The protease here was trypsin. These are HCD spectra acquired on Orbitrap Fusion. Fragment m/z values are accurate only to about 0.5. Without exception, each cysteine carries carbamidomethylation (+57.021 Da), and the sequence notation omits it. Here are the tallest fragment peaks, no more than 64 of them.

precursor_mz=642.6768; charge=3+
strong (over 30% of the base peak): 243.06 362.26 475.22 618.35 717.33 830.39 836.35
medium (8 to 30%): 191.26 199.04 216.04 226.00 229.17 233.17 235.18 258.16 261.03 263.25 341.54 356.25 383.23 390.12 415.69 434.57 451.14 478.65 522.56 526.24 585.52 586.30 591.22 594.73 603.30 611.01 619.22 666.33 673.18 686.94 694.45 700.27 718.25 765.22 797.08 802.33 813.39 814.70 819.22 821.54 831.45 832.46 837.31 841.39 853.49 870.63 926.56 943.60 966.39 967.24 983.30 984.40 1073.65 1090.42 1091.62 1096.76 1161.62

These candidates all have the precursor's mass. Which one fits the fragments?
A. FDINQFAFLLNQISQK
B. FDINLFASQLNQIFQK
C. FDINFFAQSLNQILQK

Candidate A, FDINQFAFLLNQISQK. Matching b and y ions: 16 for A, 4 for B and 4 for C.

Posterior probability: 99%
Interpreted peaks: 362.26 is y3 +SQK, 475.22 is y4 +I, 603.30 is y5 +Q, 717.33 is y6 +N, 830.39 is y7 +L, 943.60 is y8 +L, 1090.42 is y9 +F, 1161.62 is y10 +A, 263.25 is b2 +FD, 618.35 is b5 +INQ, 765.22 is b6 +F, 836.35 is b7 +A, 983.30 is b8 +F, 586.30 is y5-NH3, 700.27 is y6-NH3, 813.39 is y7-NH3, 619.22 is b5 isotope, 718.25 is y6 isotope, 831.45 is y7 isotope, 837.31 is b7 isotope, 984.40 is b8 isotope, 1091.62 is y9 isotope